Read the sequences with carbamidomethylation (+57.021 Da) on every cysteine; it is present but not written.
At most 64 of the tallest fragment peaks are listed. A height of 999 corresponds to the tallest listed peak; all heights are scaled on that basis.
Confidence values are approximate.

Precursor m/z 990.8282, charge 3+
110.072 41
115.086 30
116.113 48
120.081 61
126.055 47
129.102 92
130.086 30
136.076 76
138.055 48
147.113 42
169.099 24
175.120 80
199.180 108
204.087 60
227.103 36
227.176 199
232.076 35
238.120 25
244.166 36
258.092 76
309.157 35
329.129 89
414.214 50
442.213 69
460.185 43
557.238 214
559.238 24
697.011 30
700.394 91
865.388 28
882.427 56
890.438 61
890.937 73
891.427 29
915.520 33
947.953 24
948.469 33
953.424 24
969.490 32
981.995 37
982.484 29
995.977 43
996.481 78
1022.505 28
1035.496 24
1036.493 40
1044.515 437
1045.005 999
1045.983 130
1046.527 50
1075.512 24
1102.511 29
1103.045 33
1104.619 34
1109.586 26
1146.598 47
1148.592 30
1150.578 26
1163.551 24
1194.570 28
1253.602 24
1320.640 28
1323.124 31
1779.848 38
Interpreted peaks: Imm-Y = 136.076 | y1 = 175.120 | a2 = 199.180 | internal PE = 227.103 | b2 = 227.176 | internal CA = 232.076 | internal PC = 258.092 | internal PCA = 329.129 | internal PCAL = 442.213 | internal CALD = 460.185 | internal PCALD = 557.238 | y6 = 700.394 | y15 2+ = 890.438 | y15 2+ M+1 = 890.937 | y8 = 915.520 | y16 2+ = 947.953 | y17 2+ = 996.481 | y18-NH3 2+ = 1036.493 | y18 2+ = 1045.005 | y19 2+ = 1102.511 | y10 = 1146.598 | y21 2+ = 1194.570 | y23 2+ = 1323.124 | y15 = 1779.848
Possible peptides:
* LLVPCALDPPN[+0.9840]PNCYVCASKPEVTVR	0.75
* LLVPCALDPPNPN[+0.9840]CYVCASKPEVTVR	0.10
* LLVPCALDPPNPNCYVCASKPEVTVR picked at isotope +1	0.05
From protein: SUMO-activating enzyme subunit 2 (UBA2, Q9UBT2)
Species: Homo sapiens

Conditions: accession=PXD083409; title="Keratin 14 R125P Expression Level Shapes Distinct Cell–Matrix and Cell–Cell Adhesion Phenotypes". Sample species: Homo sapiens. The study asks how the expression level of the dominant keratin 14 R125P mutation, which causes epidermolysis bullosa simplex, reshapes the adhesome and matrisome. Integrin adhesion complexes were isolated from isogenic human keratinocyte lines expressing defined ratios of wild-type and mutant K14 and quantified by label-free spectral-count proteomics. Cells grown 72 h, crosslinked with DTBP, lysed in RIPA, cell bodies washed off, adhesion complexes scraped, acetone-precipitated, in-gel trypsin digested; nanoLC-MS/MS (UltiMate 3000, Q Exactive HF, 60 min gradient), Mascot/Scaffold spectral counting. Conditions of this sample: material: integrin adhesion complexes from keratinocytes; time: 72 h culture; extract: DTBP-crosslinked integrin adhesion complex isolation, in-gel trypsin digestion. Proteins were cut into peptides with trypsin. Measured on Q Exactive HF.